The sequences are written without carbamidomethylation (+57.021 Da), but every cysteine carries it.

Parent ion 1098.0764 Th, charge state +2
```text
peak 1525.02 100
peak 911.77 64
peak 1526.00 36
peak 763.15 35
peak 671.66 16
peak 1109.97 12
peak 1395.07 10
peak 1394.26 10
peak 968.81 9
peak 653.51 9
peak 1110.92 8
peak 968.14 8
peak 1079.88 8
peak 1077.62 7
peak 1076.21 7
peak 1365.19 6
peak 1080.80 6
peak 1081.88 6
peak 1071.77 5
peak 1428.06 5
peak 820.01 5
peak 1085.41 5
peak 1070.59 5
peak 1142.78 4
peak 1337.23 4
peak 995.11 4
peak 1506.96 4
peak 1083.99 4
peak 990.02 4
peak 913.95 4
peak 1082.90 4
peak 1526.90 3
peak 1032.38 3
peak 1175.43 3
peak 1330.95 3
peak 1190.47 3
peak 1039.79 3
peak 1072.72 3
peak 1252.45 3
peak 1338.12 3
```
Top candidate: FLLPSLPPSTAGSAFSDAFAAK (prob. 0.90)
Molecular formula: C103H155N23O30
Measured neutral mass: 2194.138 Da
Order taken from the database: F1-L2, P4-L6, S9-T10, G12-K22
Assigned peaks:
```text
peak 1525.02 100 = y16
peak 911.77 64 = y19^2
peak 1526.00 36 = y16 isotope
peak 763.15 35 = y16^2
peak 671.66 16 = b6
peak 1109.97 12 = n/a
peak 1395.07 10 = n/a
peak 1394.26 10 = n/a
peak 968.81 9 = n/a
peak 653.51 9 = b6-H2O
peak 1110.92 8 = n/a
peak 968.14 8 = y20^2
peak 1079.88 8 = n/a
peak 1077.62 7 = n/a
peak 1076.21 7 = n/a
peak 1365.19 6 = n/a
peak 1080.80 6 = n/a
peak 1081.88 6 = n/a
peak 1071.77 5 = y11
peak 1428.06 5 = n/a
peak 820.01 5 = n/a
peak 1085.41 5 = n/a
peak 1070.59 5 = n/a
peak 1142.78 4 = y12
peak 1337.23 4 = n/a
peak 995.11 4 = n/a
peak 1506.96 4 = y16-H2O
peak 1083.99 4 = n/a
peak 990.02 4 = n/a
peak 913.95 4 = n/a
peak 1082.90 4 = n/a
peak 1526.90 3 = n/a
peak 1032.38 3 = n/a
peak 1175.43 3 = n/a
peak 1330.95 3 = y14
peak 1190.47 3 = n/a
peak 1039.79 3 = n/a
peak 1072.72 3 = y11 isotope
peak 1252.45 3 = n/a
peak 1338.12 3 = n/a
```

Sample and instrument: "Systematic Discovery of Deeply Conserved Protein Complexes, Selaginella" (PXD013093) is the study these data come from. organism=Selaginella moellendorffii. Conditions of this sample: run type: fraction series; material: green tissue; extract: native protein extract, size exclusion chromatography; fraction: SEC fraction 30. Enzymatic digestion was performed using trypsin. What were the spectra measured on? Orbitrap Fusion Lumos. The fragment scans are low resolution (about ±0.5 m/z).